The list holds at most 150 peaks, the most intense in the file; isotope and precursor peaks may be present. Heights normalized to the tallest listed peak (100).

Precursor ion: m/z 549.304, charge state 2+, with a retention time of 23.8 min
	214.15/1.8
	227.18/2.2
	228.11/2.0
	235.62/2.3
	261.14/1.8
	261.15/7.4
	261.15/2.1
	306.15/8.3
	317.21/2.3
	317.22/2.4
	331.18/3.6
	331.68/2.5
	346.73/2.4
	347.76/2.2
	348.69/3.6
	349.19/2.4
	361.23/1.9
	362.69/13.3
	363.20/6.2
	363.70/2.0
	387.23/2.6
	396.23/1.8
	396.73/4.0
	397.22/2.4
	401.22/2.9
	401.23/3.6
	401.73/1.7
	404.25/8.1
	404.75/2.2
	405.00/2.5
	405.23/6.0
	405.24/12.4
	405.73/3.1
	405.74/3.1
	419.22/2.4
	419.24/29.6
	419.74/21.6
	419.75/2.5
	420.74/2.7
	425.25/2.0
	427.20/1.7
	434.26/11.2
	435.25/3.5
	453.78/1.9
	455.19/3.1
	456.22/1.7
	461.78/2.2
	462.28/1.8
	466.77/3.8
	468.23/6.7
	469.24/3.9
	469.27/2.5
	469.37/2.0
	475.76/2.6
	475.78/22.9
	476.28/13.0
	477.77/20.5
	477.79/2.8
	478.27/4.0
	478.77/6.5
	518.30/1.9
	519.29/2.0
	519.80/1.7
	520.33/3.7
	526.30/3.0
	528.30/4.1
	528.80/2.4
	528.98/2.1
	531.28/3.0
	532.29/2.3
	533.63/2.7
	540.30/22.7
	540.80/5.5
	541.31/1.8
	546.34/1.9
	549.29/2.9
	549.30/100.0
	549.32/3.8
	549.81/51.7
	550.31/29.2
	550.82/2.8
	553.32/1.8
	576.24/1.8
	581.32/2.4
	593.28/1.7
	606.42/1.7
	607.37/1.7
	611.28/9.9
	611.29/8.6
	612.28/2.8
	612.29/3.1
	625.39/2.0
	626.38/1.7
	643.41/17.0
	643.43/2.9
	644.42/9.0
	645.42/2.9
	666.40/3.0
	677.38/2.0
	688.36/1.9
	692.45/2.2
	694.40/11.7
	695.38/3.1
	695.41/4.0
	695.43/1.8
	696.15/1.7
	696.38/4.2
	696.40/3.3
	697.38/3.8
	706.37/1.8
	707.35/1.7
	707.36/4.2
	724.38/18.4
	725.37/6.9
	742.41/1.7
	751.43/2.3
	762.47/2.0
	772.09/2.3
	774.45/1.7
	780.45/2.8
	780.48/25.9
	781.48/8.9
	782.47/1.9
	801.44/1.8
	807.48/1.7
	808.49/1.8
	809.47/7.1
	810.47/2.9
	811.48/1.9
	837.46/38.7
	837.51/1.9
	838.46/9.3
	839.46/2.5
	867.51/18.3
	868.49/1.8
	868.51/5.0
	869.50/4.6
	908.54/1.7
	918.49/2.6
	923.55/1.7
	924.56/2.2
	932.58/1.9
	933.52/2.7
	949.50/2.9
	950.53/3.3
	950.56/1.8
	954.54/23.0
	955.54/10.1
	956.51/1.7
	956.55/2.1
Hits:
  (+42.01)-TSSHRLLLE: near certain, 99%
PTMs: acetylation on the N-terminus | Elemental formula: C47H80N14O16 | Theoretical neutral mass: 1096.5877 Da | Matched intensity: 67% | Bond coverage: 8 of 8 | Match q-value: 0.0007 | From protein: Probable imidazolonepropionase (Amdhd1, Q9DBA8) | Location: 2-10 | Species: Mus musculus | Order taken from the database: none
Matched peaks: 261.15 (y2) | 643.41 (y5) | 780.48 (y6) | 867.51 (y7) | 434.26 (y7 2+) | 954.54 (y8) | 477.77 (y8 2+) | 455.19 (b4) | 611.29 (b5) | 306.15 (b5 2+) | 724.38 (b6) | 362.69 (b6 2+) | 837.46 (b7) | 419.24 (b7 2+) | 950.53 (b8) | 475.78 (b8 2+) | 626.38 (y5-NH3) | 762.47 (y6-H2O) | 425.25 (y7-H2O 2+) | 469.27 (y8-NH3 2+) | 593.28 (b5-H2O) | 706.37 (b6-H2O) | 707.35 (b6-NH3) | 933.52 (b8-NH3) | 466.77 (b8-H2O 2+) | 696.38 (a6) | 809.47 (a7) | 540.30 (p-H2O 2+) | 549.30 (p 2+) | 227.18 (int(LL)) | 468.23 (int(SSHR)) | 419.74 (b7 2+ isotope) | 469.24 (int(SSHR) isotope) | 476.28 (b8 2+ isotope) | 478.27 (y8 2+ isotope) | 540.80 (p-H2O 2+ isotope) | 549.81 (p 2+ isotope) | 550.31 (p 2+ 2nd isotope) | 612.29 (b5 isotope) | 725.37 (b6 isotope) | 781.48 (y6 isotope) | 782.47 (y6 2nd isotope) | 810.47 (a7 isotope) | 811.48 (a7 2nd isotope) | 838.46 (b7 isotope) | 839.46 (b7 2nd isotope) | 868.51 (y7 isotope) | 955.54 (y8 isotope) | 956.55 (y8 2nd isotope)

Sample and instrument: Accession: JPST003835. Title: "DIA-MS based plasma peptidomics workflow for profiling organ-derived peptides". Sample organism: Mus musculus. The spectra come from peptides that were not subjected to protease digestion. The experiment used timsTOF HT as its mass spectrometer.